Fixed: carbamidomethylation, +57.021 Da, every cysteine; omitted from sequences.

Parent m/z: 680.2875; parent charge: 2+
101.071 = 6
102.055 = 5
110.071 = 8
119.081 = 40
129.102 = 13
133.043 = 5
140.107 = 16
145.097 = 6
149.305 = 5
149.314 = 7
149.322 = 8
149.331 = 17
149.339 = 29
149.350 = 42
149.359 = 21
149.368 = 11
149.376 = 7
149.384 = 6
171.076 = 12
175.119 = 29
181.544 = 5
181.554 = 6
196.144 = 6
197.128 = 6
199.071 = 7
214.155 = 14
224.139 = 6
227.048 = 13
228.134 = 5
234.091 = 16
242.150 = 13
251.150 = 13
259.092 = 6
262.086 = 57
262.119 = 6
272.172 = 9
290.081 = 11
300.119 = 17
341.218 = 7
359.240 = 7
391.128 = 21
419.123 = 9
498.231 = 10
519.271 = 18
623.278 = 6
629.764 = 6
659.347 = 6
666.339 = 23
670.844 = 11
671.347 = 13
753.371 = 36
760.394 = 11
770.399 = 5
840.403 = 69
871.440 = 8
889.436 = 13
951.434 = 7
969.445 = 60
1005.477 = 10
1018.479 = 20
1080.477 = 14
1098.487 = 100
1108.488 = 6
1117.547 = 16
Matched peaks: 175.119: y1 +R; 359.240: y2 +K(+56.03); 519.271: y3 +C; 666.339: y4 +F; 753.371: y5 +S; 840.403: y6 +S; 969.445: y7 +E; 1098.487: y8 +E; 629.764: y9++ +C; 262.086: b2 +TC; 391.128: b3 +E; 951.434: y7-H2O; 1080.477: y8-H2O; 234.091: a2; 259.092: int. EE; 290.081: int. CE; 419.123: int. CEE; 102.055: imm. E; 133.043: imm. C(cam)
Match: TCEESSFCK(+56.03)R 0.90
Calculated monoisotopic mass: 1358.5595 Da; Precursor mass error: +0.7 ppm; Explained intensity: 49%; Protein match: Neutral alpha-glucosidase AB (GANAB, Q14697); Protein's organism: Homo sapiens; Stretches of unproven order: none

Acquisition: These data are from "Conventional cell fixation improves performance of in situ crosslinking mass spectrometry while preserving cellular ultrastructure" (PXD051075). Species in the dataset: Escherichia coli and Homo sapiens. Recorded for this sample: strain: A549; material: cells; treatment: 4% formaldehyde fixation; dose: 1 mM labeling reagent; time: 30 min labeling; medium: Ham's F-12K with 10% FBS. Digestion protease: trypsin. Instrument and fragmentation method: Orbitrap Eclipse, HCD.